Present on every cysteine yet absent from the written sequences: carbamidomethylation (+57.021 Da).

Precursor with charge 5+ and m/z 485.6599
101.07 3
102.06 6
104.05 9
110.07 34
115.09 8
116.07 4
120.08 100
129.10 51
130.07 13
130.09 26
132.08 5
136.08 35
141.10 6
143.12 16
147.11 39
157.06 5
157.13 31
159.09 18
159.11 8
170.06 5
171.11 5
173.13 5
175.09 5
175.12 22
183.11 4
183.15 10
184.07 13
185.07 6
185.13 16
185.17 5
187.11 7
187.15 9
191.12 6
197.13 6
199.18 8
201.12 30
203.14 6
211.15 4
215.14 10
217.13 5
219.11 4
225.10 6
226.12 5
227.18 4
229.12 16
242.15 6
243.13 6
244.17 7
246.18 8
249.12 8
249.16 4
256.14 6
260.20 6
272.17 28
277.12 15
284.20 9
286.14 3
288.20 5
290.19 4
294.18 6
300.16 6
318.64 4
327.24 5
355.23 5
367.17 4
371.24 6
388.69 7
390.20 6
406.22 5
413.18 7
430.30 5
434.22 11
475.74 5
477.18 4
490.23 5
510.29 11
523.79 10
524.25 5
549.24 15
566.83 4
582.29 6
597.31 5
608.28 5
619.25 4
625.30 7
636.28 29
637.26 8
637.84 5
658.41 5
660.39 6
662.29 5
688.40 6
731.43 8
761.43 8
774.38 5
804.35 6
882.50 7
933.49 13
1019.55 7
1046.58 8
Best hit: VSDYRNPAFELIHSHDLALVK
Match probability: 90%
Other possibilities: none in contention
Chemical formula: C110H170N30O32
Calculated monoisotopic mass: 2423.2597 Da
Error: +1.4 ppm
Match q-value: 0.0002
Taxon: Neurospora crassa
Order taken from the database: V1-S2, D3-A8, F9-L11, S14-H15, D16-L17, A18-L19
Annotation: y1 at 147.11, y2 at 246.18, y4 at 430.30, y6 at 658.41, y8 at 882.50, y9 at 1019.55, y9++ at 510.29, y10++ at 566.83, y13++ at 761.43, b2 at 187.11, y1-H2O at 129.10, y1-NH3 at 130.09, a2 at 159.11, internal ALV at 284.20, internal DLA at 300.16, internal FEL at 390.20, internal YRN at 434.22, internal HSHD at 477.18, internal DYRN at 549.24, E immonium at 102.06, H immonium at 110.07, F immonium at 120.08, Y immonium at 136.08

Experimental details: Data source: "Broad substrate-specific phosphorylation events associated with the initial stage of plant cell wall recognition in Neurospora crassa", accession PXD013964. Sample origin: Neurospora crassa. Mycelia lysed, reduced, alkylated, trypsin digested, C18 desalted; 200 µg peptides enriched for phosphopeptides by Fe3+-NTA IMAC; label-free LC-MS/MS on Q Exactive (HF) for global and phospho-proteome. Conditions of this sample: strain: FGSC 2489; genotype: wild type; medium: Vogel's salts, pre-grown on 2% sucrose; treatment: cellobiose; dose: 0.5%; time: 2 minute. Proteolytic enzyme: trypsin.